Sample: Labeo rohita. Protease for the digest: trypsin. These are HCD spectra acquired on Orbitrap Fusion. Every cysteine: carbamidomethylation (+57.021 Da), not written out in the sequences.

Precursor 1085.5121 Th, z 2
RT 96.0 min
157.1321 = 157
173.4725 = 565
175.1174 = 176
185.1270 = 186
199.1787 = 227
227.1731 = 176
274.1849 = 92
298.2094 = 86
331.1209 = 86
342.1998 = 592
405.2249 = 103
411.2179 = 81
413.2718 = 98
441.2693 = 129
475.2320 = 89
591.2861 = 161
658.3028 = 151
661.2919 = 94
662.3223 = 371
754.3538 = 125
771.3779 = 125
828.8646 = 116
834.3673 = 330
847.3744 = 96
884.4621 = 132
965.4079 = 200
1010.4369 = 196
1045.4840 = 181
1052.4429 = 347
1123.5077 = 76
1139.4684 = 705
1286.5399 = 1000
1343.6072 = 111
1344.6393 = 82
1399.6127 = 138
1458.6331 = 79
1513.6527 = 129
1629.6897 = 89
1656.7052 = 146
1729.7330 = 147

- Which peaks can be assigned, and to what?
  y(1) +R 175.1174, y(2) +V 274.1849, y(3) +M 405.2249, y(5) +GE 591.2861, y(6) +A 662.3223, y(8) +GD 834.3673, y(9) +M 965.4079, y(10) +S 1052.4429, y(11) +S 1139.4684, y(12) +F 1286.5399, y(13) +I 1399.6127, y(14) +N 1513.6527, y(16) +TD 1729.7330, b(2) +IL 227.1731, b(3) +D 342.1998, b(4) +V 441.2693, b(7) +TDN 771.3779, b(8) +I 884.4621, b(7)-NH3 754.3538, a(2) 199.1787, a(4) 413.2718, internal TDN 331.1209

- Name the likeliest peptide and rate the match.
  ILDVTDNIFSSMGDAGEMVR
Match probability: 99%
Probably mixed in: AILTDPTNGYIYWADWNR/2 at m/z 1085.03, with b(2) 185.1270, b(3) 298.2094, y(6) 847.3744, y(7) 1010.4369, y(10) 1343.6072